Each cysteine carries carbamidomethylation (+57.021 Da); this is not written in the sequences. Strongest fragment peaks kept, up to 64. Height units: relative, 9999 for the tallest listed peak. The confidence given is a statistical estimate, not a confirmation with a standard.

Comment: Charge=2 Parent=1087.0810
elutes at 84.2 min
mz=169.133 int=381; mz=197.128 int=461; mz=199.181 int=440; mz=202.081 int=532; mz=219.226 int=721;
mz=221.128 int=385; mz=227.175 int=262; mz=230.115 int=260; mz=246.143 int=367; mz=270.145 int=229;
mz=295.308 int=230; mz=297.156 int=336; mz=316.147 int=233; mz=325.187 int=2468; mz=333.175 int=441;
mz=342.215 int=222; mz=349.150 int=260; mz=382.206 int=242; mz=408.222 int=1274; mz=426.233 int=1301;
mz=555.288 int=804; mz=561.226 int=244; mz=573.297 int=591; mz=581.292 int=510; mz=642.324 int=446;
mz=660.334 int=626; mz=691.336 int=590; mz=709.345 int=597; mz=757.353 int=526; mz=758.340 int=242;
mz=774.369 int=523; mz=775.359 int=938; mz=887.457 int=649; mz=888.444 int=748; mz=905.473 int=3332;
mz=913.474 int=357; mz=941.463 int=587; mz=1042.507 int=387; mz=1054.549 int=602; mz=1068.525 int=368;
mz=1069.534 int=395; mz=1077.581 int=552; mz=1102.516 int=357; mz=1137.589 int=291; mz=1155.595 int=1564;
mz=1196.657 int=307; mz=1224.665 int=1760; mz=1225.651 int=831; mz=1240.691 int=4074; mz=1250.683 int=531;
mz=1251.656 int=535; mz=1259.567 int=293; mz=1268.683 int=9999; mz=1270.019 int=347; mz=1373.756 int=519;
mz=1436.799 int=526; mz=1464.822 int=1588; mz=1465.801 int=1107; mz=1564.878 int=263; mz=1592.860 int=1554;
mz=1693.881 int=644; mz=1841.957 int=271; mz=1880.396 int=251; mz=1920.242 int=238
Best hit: LLEGEENRITIPVQTFSNL (0.99)
Calculated mass: 2172.1426 Da; Error: +2.2 ppm; Bonds covered: 10 of 18; Protein: Glial fibrillary acidic protein (GFAP, P14136); Residues: 369-387; Precursor neutral mass: 2172.147 Da; Cleavage: one end was not made by the enzyme; Order not shown by the fragments: E3-R8, P12-V13, N18-L19
Identified fragments:
mz=169.133 int=381 (internal PV-CO); mz=197.128 int=461 (internal PV); mz=199.181 int=440 (a(2)); mz=202.081 int=532 (internal SN); mz=219.226 int=721 (?);
mz=221.128 int=385 (?); mz=227.175 int=262 (b(2)); mz=230.115 int=260 (internal QT); mz=246.143 int=367 (y(2)); mz=270.145 int=229 (?);
mz=295.308 int=230 (?); mz=297.156 int=336 (?); mz=316.147 int=233 (y(3)-NH3); mz=325.187 int=2468 (internal PVQ); mz=333.175 int=441 (y(3));
mz=342.215 int=222 (?); mz=349.150 int=260 (internal FSN); mz=382.206 int=242 (?); mz=408.222 int=1274 (?); mz=426.233 int=1301 (internal PVQT);
mz=555.288 int=804 (?); mz=561.226 int=244 (?); mz=573.297 int=591 (internal PVQTF); mz=581.292 int=510 (y(5)); mz=642.324 int=446 (?);
mz=660.334 int=626 (internal PVQTFS); mz=691.336 int=590 (y(6)-H2O); mz=709.345 int=597 (y(6)); mz=757.353 int=526 (?); mz=758.340 int=242 (?);
mz=774.369 int=523 (?); mz=775.359 int=938 (?); mz=887.457 int=649 (y(8)-H2O); mz=888.444 int=748 (y(8)-NH3); mz=905.473 int=3332 (y(8));
mz=913.474 int=357 (a(8)); mz=941.463 int=587 (b(8)); mz=1042.507 int=387 (?); mz=1054.549 int=602 (b(9)); mz=1068.525 int=368 (?);
mz=1069.534 int=395 (?); mz=1077.581 int=552 (?); mz=1102.516 int=357 (?); mz=1137.589 int=291 (b(10)-H2O); mz=1155.595 int=1564 (b(10));
mz=1196.657 int=307 (?); mz=1224.665 int=1760 (?); mz=1225.651 int=831 (?); mz=1240.691 int=4074 (a(11)); mz=1250.683 int=531 (b(11)-H2O);
mz=1251.656 int=535 (b(11)-NH3); mz=1259.567 int=293 (?); mz=1268.683 int=9999 (b(11)); mz=1270.019 int=347 (?); mz=1373.756 int=519 (?);
mz=1436.799 int=526 (a(13)); mz=1464.822 int=1588 (b(13)); mz=1465.801 int=1107 (?); mz=1564.878 int=263 (?); mz=1592.860 int=1554 (b(14));
mz=1693.881 int=644 (b(15)); mz=1841.957 int=271 (?); mz=1880.396 int=251 (?); mz=1920.242 int=238 (?)

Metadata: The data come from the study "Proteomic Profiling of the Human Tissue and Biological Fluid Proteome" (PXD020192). Sample from Homo sapiens. The sample: material: frontal cortex; clinical group: normal. Peptides were generated by digestion with trypsin. Mass spectrometer Q Exactive HF, fragmentation HCD.